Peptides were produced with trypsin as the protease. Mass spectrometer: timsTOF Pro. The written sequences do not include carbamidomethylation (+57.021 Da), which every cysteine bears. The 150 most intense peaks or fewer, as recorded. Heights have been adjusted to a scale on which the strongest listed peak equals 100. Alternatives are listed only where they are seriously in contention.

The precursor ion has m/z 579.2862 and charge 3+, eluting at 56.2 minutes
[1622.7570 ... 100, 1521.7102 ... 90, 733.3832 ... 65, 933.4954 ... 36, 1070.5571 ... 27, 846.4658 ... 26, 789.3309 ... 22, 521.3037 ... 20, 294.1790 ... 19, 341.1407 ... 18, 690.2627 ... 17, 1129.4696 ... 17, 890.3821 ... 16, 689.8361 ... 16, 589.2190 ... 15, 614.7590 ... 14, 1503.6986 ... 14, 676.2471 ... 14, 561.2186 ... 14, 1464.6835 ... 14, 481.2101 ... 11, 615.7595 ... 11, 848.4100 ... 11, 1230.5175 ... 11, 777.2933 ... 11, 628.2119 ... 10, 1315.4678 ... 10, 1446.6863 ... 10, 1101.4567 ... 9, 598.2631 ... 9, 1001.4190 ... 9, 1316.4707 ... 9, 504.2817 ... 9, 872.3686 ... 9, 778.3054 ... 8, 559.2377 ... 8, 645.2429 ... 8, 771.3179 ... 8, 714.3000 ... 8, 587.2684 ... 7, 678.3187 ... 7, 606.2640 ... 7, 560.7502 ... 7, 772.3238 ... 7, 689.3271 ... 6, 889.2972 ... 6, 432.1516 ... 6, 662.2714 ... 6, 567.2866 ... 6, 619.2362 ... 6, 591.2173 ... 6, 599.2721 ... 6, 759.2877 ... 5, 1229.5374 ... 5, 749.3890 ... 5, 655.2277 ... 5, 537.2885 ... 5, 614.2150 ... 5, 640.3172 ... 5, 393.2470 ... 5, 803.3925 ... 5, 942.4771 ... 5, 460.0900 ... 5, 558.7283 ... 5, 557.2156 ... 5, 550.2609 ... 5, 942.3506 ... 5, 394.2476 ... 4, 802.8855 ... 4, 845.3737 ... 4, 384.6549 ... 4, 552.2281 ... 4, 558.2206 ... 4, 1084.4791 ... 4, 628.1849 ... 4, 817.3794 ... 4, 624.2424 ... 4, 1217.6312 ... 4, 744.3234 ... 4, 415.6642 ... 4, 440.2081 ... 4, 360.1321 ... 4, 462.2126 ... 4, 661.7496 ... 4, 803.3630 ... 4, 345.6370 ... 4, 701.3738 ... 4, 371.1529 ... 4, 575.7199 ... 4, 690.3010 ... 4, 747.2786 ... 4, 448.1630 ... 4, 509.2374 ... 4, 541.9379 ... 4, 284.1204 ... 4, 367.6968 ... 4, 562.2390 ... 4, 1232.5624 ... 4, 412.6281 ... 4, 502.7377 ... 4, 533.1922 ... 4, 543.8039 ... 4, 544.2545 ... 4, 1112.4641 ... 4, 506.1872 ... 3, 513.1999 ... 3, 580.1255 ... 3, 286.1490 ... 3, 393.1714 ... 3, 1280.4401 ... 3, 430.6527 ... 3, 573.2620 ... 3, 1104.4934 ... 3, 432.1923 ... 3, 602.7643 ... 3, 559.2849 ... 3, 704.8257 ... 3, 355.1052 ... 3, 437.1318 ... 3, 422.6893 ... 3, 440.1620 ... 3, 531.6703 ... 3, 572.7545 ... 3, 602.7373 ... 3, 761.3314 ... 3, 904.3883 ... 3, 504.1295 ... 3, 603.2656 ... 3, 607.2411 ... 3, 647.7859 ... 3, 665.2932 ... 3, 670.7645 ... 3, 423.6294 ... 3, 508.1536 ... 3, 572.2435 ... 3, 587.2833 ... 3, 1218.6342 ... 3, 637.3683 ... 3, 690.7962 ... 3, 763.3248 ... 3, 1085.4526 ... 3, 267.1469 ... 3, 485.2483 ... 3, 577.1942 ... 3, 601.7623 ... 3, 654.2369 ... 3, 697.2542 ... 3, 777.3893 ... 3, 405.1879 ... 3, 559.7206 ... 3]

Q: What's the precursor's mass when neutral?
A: 1734.837 Da, from (m/z − 1.00728) × 3.

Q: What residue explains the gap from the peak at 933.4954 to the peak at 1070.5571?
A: The observed gap, 137.0617, agrees with the residue mass of histidine (H), 137.0589.

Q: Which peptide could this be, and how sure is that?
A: LTGSCFHSLPDQVFK
Conf.: 99%

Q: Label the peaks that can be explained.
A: y14 at 1622.7570; y13 at 1521.7102; y6 at 733.3832; y8 at 933.4954; y9 at 1070.5571; y7 at 846.4658; y4 at 521.3037; y2 at 294.1790; internal-PDQ at 341.1407; b8 at 890.3821; y13-H2O at 1503.6986; y12 at 1464.6835; y12-H2O at 1446.6863; y4-NH3 at 504.2817; b8-H2O at 872.3686; y11^2 at 689.3271; y3 at 393.2470; y14-H2O^2 iso1 at 803.3925; y14-H2O^2 at 802.8855; y10 at 1217.6312; internal-PDQV at 440.2081; y14-NH3^2 at 803.3630; b7-H2O^2 at 393.1714; y10 iso1 at 1218.6342; internal-FHSL at 485.2483

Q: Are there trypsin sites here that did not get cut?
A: The peptide contains none.

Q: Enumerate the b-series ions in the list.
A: b8.

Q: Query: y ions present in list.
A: y2, y3, y4, y6, y7, y8, y9, y10, y11, y12, y13 and y14.